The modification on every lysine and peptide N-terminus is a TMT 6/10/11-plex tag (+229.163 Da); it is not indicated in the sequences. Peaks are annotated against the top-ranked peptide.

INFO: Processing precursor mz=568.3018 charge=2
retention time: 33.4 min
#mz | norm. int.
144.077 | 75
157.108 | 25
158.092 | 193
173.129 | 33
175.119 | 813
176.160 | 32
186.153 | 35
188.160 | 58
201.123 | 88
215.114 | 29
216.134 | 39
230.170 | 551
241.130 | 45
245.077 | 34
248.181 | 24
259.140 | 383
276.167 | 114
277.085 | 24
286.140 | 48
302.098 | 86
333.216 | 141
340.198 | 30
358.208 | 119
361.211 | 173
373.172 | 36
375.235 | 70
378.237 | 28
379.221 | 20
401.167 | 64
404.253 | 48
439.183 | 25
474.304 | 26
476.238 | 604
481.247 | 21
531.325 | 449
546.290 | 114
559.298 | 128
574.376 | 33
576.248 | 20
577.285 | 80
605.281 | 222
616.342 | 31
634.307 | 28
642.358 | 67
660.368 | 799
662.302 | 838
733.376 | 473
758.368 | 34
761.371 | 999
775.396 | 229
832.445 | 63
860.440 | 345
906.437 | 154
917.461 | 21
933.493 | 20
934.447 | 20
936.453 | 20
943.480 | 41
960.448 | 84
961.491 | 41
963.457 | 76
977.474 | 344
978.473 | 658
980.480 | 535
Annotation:
175.119	y(1)
276.167	y(2)
375.235	y(3)
474.304	y(4)
531.325	y(5)
660.368	y(6)
775.396	y(7)
361.211	b(1)
476.238	b(2)
605.281	b(3)
662.302	b(4)
761.371	b(5)
860.440	b(6)
961.491	b(7)
157.108	y(1)-H2O
158.092	y(1)-NH3
259.140	y(2)-NH3
358.208	y(3)-NH3
642.358	y(6)-H2O
758.368	y(7)-NH3
943.480	b(7)-H2O
333.216	a(1)
577.285	a(3)
634.307	a(4)
733.376	a(5)
832.445	a(6)
933.493	a(7)
559.298	parent-H2O^2+
173.129	internal-VT-CO
201.123	internal-VT
245.077	internal-DE
286.140	internal-EGV
302.098	internal-DEG
401.167	internal-DEGV
230.170	intact tag
Putative IDs:
1. MDEGVVTR	0.99
Modifications: only the fixed ones
Monoisotopic mass: 1134.5906 Da
Explained intensity: 76%
Cleavages seen: 7 of 7
From protein: AT08919p (Ar7, Q8T492)
Position in protein: 64-71
Species: Drosophila melanogaster
Precursor neutral mass: 1134.589 Da

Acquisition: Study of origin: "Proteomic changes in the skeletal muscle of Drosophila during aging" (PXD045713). The sample was sourced from Drosophila melanogaster. Recorded for this sample: run type: fraction series; strain: w1118; material: thorax (skeletal muscle), male; mixed conditions: age 1 week and 8 weeks; fraction: 2. Enzyme used for proteolysis: trypsin. Tandem mass spectra were obtained on Orbitrap Fusion by means of HCD fragmentation.